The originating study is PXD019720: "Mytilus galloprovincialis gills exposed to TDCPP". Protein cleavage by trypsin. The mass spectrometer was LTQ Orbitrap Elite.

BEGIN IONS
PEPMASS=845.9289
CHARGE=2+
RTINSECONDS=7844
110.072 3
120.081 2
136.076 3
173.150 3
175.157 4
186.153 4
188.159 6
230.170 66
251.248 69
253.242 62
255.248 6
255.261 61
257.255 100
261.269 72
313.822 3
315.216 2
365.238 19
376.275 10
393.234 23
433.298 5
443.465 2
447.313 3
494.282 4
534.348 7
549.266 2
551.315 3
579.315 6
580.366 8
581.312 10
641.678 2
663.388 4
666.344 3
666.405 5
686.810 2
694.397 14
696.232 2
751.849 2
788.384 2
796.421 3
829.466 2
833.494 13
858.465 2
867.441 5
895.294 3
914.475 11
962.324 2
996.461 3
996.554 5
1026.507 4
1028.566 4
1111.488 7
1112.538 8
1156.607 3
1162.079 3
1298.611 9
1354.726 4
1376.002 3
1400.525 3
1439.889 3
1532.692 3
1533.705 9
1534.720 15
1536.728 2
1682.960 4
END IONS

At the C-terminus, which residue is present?
K, lysine.

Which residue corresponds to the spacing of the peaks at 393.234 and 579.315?
The residue matching the gap of 186.081 is tryptophan (W), residue mass 186.079.

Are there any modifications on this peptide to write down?
Yes, as follows: a TMT 6/10/11-plex tag on the N-terminus and a TMT 6/10/11-plex tag on K11.

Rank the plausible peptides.
(+229.16)-YWSGTGDDFGK(+229.16)
Confidence: 99%

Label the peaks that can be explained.
imm(F) 120.081
imm(Y) 136.076
tag ion 230.170
a1 365.238
y1 376.275
b1 393.234
y2 433.298
a2 551.315
b2 579.315
y3 580.366
b3 666.344
y6 867.441
b7 996.461
b8 1111.488
y9 1112.538
y10 1298.611

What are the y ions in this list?
y1, y2, y3, y6, y9 and y10.

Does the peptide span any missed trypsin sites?
None.